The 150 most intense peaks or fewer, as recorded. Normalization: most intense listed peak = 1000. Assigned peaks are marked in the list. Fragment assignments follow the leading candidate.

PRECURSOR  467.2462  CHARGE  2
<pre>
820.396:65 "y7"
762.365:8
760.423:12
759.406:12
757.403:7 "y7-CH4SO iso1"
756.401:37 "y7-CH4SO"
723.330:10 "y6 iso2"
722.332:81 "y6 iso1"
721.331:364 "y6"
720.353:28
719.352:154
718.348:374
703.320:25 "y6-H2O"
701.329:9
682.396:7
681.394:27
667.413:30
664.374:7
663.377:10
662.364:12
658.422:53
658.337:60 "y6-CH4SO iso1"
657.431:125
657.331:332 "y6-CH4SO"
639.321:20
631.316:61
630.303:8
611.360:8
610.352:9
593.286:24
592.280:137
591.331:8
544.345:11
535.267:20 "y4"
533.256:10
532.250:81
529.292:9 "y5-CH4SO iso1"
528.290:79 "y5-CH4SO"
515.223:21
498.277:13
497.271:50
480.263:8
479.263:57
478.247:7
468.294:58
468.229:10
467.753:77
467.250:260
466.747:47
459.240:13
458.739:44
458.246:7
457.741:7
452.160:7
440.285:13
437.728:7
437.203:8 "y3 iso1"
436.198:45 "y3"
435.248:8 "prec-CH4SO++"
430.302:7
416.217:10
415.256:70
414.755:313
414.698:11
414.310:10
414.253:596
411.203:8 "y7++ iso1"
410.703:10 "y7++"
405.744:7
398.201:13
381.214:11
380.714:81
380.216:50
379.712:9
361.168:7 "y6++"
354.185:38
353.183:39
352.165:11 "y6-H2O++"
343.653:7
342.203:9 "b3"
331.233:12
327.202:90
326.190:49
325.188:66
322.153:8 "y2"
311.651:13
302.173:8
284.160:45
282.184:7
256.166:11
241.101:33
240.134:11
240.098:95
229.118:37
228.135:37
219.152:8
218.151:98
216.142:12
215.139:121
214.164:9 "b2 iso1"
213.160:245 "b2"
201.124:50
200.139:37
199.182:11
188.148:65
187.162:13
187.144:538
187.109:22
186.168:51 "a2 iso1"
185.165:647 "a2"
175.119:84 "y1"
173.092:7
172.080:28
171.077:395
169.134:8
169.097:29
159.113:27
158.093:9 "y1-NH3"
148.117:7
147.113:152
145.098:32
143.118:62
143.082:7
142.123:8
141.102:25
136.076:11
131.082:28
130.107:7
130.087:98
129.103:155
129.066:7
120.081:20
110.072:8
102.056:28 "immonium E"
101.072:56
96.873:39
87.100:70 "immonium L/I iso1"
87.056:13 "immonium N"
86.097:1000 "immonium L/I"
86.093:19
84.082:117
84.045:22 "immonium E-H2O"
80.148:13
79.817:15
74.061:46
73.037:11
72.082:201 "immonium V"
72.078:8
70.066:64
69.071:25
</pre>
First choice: IVEGVNM(+15.99)R
Estimated confidence: 85%
Alternative assignments: other 15%
Elemental formula: C38H68N12O13S
Explained intensity: 36%
Neutral mass: 932.478 Da
Cleavage: one end was not made by the enzyme
Order taken from the database: none

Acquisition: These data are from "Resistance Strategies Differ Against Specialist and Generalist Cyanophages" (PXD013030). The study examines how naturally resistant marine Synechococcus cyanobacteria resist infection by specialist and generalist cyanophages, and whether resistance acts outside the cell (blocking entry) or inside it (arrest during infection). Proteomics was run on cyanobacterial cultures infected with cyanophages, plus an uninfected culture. Sample details: organism: Synechococcus; treatment: cyanophage infection. Protease used: trypsin. MS instrument: Q Exactive | fragmentation: HCD.